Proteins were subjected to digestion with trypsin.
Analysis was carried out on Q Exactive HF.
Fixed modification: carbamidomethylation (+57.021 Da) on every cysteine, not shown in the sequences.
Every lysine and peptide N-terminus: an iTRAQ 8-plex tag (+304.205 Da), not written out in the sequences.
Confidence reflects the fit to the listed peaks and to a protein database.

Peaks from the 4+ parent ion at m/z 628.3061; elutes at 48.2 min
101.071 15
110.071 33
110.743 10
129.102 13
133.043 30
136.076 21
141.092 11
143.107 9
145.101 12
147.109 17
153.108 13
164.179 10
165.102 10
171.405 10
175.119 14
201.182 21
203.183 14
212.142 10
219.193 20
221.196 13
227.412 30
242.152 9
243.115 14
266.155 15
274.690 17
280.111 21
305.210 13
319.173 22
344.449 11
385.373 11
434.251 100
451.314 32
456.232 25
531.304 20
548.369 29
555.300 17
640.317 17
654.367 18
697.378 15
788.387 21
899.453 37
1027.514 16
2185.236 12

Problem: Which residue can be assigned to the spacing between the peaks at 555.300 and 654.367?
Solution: With a residue mass of 99.068, valine (V) matches the gap of 99.067.

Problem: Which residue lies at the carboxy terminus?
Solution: The residue is arginine (R).

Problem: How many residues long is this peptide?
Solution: Residues: 19.

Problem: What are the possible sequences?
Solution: EPPCFLQCFQGGMVVHSGR (prob. 0.99)

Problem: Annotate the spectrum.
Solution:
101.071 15 imm Q
110.071 33 imm H
110.743 10 ?
129.102 13 ?
133.043 30 imm C(cam)
136.076 21 ?
141.092 11 ?
143.107 9 ?
145.101 12 ?
147.109 17 ?
153.108 13 ?
164.179 10 ?
165.102 10 ?
171.405 10 ?
175.119 14 y1
201.182 21 ?
203.183 14 ?
212.142 10 ?
219.193 20 ?
221.196 13 ?
227.412 30 ?
242.152 9 ?
243.115 14 ?
266.155 15 ?
274.690 17 ?
280.111 21 ?
305.210 13 ?
319.173 22 y3
344.449 11 ?
385.373 11 ?
434.251 100 b1
451.314 32 ?
456.232 25 y4
531.304 20 b2
548.369 29 ?
555.300 17 y5
640.317 17 ?
654.367 18 y6
697.378 15 ?
788.387 21 b4
899.453 37 y9
1027.514 16 y10
2185.236 12 ?

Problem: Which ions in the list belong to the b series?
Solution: b1, b2 and b4.

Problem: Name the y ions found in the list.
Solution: y1, y3, y4, y5, y6, y9 and y10.